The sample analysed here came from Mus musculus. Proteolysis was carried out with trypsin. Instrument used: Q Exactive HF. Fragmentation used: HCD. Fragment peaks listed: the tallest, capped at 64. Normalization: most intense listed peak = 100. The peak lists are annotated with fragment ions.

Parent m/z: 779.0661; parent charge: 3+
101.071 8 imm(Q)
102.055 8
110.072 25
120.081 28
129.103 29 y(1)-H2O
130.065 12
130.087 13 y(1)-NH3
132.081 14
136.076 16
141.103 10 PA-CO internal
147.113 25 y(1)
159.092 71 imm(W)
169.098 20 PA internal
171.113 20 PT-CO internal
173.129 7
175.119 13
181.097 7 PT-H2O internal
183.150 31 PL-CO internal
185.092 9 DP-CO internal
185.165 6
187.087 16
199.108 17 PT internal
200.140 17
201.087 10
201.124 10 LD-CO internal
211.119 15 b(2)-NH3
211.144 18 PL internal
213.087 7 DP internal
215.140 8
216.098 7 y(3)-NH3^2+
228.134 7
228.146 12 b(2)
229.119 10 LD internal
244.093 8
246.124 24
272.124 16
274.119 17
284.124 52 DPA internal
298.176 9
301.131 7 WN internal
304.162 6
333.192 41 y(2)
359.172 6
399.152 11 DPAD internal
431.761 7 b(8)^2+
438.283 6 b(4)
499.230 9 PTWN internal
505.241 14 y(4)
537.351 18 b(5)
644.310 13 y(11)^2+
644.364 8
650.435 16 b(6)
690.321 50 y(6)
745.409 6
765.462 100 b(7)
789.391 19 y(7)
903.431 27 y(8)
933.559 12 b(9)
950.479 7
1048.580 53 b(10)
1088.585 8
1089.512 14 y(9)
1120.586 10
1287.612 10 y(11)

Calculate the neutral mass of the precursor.
Neutral mass: 2334.176 Da; formula: (m/z − 1.00728) × 3.

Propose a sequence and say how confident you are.
ARPLVLDPADPTWNVGQGDWK
Certainty: 0.99